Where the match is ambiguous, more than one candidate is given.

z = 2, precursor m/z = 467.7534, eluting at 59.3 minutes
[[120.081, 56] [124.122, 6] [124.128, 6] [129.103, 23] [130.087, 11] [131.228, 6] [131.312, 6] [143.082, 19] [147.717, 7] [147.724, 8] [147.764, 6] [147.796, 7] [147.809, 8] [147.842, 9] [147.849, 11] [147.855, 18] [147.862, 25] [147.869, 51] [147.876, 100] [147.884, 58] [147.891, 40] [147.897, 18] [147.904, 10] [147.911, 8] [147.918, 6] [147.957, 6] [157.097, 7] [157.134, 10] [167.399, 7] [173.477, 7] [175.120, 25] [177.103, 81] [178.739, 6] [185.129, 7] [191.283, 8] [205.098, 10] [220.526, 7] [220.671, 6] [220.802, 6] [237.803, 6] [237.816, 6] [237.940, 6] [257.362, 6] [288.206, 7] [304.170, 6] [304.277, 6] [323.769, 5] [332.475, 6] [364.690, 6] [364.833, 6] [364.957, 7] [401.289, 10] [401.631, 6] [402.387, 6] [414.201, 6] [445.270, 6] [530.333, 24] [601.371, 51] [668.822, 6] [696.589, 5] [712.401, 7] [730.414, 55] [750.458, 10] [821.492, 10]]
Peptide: GFEAEILR (confidence 0.99)
Calculated mass: 933.4920 Da
Share of listed intensity explained: 33%
Cleavages seen: 6 of 7
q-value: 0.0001
Measured neutral mass: 933.492 Da
Order taken from the database: G1-F2
Peak labels: y1 at 175.120, y2 at 288.206, y3 at 401.289, y4 at 530.333, y5 at 601.371, y6 at 730.414, b2 at 205.098, y6-H2O at 712.401, a2 at 177.103, Imm-F at 120.081

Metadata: Derived from Nitratidesulfovibrio vulgaris str. Hildenborough. Cell pellets freeze-thaw lysed, deoxycholate, DTT/IAA, in-solution trypsin digestion, BSA spike, C18 ziptip desalting; nanoLC C18 120-min gradient, Orbitrap Fusion positive mode, CID MS2 in ion trap, label-free. Digestion: trypsin. Fragmentation was carried out by HCD, with Orbitrap Fusion as the instrument.